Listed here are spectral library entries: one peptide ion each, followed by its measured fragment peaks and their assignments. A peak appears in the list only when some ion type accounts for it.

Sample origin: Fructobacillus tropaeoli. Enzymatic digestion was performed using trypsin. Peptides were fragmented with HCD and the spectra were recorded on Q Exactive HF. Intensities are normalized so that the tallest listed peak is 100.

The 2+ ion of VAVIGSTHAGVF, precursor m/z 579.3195
• 72.0813 (rel. 100) immonium V
• 74.0606 (rel. 4) immonium T
• 86.0969 (rel. 29) immonium L/I
• 110.0717 (rel. 5) immonium H
• 120.0808 (rel. 7) immonium F
• 143.1179 (rel. 26) a2
• 166.0859 (rel. 8) y1
• 171.1126 (rel. 65) b2
• 185.1645 (rel. 22) int(VI-CO)
• 209.1028 (rel. 2) int(HA)
• 213.1588 (rel. 8) int(VI)
• 239.1133 (rel. 2) int(TH)
• 265.1532 (rel. 2) y2
• 270.1807 (rel. 31) b3
• 365.1948 (rel. 2) int(HAGV)
• 383.1664 (rel. 4) int(GSTH)
• 530.2706 (rel. 3) y5
• 775.3701 (rel. 6) y8
Probability: 0.99